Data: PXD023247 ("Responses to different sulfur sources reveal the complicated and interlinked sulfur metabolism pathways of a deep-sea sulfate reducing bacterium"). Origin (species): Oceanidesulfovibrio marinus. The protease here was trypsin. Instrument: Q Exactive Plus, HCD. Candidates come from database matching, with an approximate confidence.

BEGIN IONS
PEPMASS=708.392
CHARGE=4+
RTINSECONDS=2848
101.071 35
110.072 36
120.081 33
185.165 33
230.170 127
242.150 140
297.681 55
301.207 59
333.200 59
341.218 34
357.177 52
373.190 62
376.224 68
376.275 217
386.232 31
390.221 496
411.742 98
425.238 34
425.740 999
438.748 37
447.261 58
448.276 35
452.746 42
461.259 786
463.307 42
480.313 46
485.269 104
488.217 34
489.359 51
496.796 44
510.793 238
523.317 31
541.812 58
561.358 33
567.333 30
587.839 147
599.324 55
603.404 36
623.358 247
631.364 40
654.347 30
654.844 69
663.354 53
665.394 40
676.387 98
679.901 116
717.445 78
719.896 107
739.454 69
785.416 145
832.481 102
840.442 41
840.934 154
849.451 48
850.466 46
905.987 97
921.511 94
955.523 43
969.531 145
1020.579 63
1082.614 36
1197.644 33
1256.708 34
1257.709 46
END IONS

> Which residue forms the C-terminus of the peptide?
K, that is, lysine.

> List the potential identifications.
1. [TMT6plex]-LHGGANAAVIQMLQDIHDNNIK[TMT6plex], 0.99

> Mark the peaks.
101.071 imm(Q)
110.072 imm(H)
230.170 tag ion
242.150 internal IQ
297.681 b4++
333.200 b5++
341.218 internal VIQ
357.177 internal LQD
373.190 internal IQM
376.275 y1
390.221 b6++
425.740 b7++
452.746 b8-NH3++
461.259 b8++
480.313 b2
485.269 y6++
488.217 internal MLQD
489.359 y2
510.793 b9++
541.812 y7++
567.333 b10++
599.324 y8++
603.404 y3
631.364 b11++
654.347 y9-H2O++
654.844 y9-NH3++
663.354 y9++
665.394 b5
717.445 y4
719.896 y10++
785.416 y11++
840.442 y12-H2O++
840.934 y12-NH3++
849.451 y12++
850.466 b7
905.987 y13++
921.511 b8
955.523 y14++
969.531 y6
1020.579 b9
1082.614 y7
1197.644 y8

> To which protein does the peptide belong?
Citrate synthase (E8L03_18340, A0ABX6NME2), residues 271 to 292 (shared; other genes: 1).

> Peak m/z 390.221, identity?
The signal at m/z 390.221 corresponds to b6++, namely the first 6 residues (LHGGAN), charge 2+.

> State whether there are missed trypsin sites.
Zero.

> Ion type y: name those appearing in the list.
y1, y2, y3, y4, y6, y7, y8, y9, y10, y11, y12, y13 and y14.